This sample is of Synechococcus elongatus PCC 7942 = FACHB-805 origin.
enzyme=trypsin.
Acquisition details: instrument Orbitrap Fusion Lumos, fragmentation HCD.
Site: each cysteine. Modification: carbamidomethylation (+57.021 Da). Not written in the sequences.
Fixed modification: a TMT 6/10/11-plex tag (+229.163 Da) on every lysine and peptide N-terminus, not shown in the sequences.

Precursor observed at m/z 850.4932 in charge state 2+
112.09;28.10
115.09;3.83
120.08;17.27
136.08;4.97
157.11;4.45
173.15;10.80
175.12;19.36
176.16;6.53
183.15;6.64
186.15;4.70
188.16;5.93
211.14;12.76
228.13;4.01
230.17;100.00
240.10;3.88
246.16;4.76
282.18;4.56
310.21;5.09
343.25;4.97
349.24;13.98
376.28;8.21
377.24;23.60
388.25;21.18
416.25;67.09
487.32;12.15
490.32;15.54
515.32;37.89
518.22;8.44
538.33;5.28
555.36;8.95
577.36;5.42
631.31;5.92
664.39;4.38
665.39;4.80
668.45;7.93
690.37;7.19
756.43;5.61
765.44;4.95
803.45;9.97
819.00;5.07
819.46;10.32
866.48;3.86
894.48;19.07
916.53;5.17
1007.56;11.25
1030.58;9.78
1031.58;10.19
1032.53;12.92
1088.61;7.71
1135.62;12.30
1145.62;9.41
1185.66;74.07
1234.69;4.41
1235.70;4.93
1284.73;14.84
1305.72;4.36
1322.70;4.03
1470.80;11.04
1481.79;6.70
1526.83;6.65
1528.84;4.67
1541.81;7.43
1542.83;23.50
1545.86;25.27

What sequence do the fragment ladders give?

In neutral form, the 2+ precursor at m/z 850.4932 has a mass of 1698.972 Da.

y series, reading in from the C-terminus, initial value water plus a proton (19.018):
y1 175.12: +156.10 = R
y2 246.16: +71.04 = A
y? 555.36: +309.20 = a gap, not read here
y? 668.45: +113.09 = L/I
y? 1031.58: +363.13 = a gap, not read here
y? 1088.61: +57.03 = G
y? 1185.66: +97.05 = P
y? 1284.73: +99.07 = V
The whole peptide (MH+) lies 415.25 above the last y ion, matching W with the terminal +229.16

Starting from a proton (1.007), the b series reads from the N-terminus:
b1 416.25: +415.24 = W with the terminal +229.16
b2 515.32: +99.07 = V
b? 756.43: +241.11 = a gap, not read here
b? 1032.53: +276.10 = a gap (could be E + F, in either order)
b? 1145.62: +113.09 = L/I

From b 756.43, y 1031.58 and the neutral mass: 87.02 = S

Reading, N- to C-terminus: WVPGS(276.10 Da)L(309.20 Da)AR (unresolved stretches are given as masses). L = Leu or Ile.

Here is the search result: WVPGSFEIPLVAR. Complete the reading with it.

The gap of 276.10 is FE, calculated 276.111.
The gap of 309.20 is PLV, calculated 309.205.
The whole peptide comes to 1698.966 Da, against 1698.972 measured.

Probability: 99%
What each peak is: y1 +R (175.12), y2 +A (246.16), y5 +PLV (555.36), y6 +I (668.45), y9 +SFE (1031.58), y10 +G (1088.61), y11 +P (1185.66), y12 +V (1284.73), b1 +W (416.25), b2 +V (515.32), b5 +PGS (756.43), b7 +FE (1032.53), b8 +I (1145.62), y1-H2O (157.11), y5-NH3 (538.33), a1 (388.25), a2 (487.32), internal IP-CO (183.15), internal IP (211.14), internal PLV (310.21), internal PGSFE (518.22), internal PGSFEI (631.31), imm R-NH3 (112.09), imm F (120.08), intact tag (230.17)